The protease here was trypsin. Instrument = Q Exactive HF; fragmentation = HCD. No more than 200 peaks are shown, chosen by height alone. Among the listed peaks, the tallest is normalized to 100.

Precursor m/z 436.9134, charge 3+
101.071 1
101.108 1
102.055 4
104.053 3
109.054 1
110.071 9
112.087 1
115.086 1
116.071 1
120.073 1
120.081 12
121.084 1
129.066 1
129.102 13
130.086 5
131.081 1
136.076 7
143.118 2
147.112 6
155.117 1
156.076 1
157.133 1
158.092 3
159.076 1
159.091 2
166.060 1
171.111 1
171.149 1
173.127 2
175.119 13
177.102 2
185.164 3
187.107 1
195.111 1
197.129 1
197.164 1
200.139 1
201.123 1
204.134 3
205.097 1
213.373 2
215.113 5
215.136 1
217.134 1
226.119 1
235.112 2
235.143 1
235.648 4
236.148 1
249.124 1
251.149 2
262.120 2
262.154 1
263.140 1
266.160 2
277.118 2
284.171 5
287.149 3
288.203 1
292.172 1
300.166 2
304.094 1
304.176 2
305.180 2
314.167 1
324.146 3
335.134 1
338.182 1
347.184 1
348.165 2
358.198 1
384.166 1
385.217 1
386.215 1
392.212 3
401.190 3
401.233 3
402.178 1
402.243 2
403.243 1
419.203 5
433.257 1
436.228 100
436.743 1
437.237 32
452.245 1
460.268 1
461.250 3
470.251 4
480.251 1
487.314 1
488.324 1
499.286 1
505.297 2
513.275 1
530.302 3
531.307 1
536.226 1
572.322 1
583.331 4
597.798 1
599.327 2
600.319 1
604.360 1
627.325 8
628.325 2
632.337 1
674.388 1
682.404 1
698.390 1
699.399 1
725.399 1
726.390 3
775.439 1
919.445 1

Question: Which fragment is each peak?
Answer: 147.112 y1 +K, 284.171 y2 +H, 470.251 y3 +W, 583.331 y4 +L, 292.172 y4^2, 682.404 y5 +V, 304.176 b2 +FR, 401.233 b3 +P, 627.325 b5 +PE, 314.167 b5^2, 726.390 b6 +V, 513.275 b8^2 +LW, 129.102 y1-18, 130.086 y1-17, 266.160 y2-18, 572.322 y9-18^2, 287.149 b2-17, 599.327 a5, 101.108 immonium K, 102.055 immonium E, 110.071 immonium H, 112.087 immonium R-17, 120.081 immonium F, 159.091 immonium W, 121.084 immonium F+i, 628.325 b5+i

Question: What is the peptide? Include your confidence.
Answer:
- FRPPEVLWHK (prob. 99%)

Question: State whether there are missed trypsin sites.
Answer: None present.